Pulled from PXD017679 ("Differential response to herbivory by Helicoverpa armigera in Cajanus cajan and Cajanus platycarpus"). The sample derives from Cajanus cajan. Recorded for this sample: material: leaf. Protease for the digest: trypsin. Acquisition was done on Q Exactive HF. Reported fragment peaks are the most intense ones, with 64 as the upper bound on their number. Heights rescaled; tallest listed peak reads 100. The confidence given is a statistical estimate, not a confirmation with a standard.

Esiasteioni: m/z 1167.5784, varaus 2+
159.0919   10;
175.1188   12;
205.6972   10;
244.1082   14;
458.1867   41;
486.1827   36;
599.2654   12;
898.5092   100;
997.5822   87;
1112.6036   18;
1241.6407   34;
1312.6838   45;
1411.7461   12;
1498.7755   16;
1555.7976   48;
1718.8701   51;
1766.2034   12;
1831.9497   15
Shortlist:
#1 QMGWLYGSVAEDVPTGLNIQR | very strong, 99%
Formula: C103H160N28O32S
Precursor error: -2.2 ppm
Share of listed intensity explained: 89%
Backbone bonds with an ion: 11 of 20
From protein: Cellulose synthase-like protein H1 (KK1_034954, A0A151RM83)
Neutral mass: 2333.142 Da
Annotated peaks:
mz,ion
175.12,y1
898.51,y8
997.58,y9
1112.60,y10
1241.64,y11
1312.68,y12
1411.75,y13
1498.78,y14
1555.80,y15
1718.87,y16
1831.95,y17
486.18,b4-NH3
599.27,b5-NH3
244.11,int(GW)
159.09,immonium W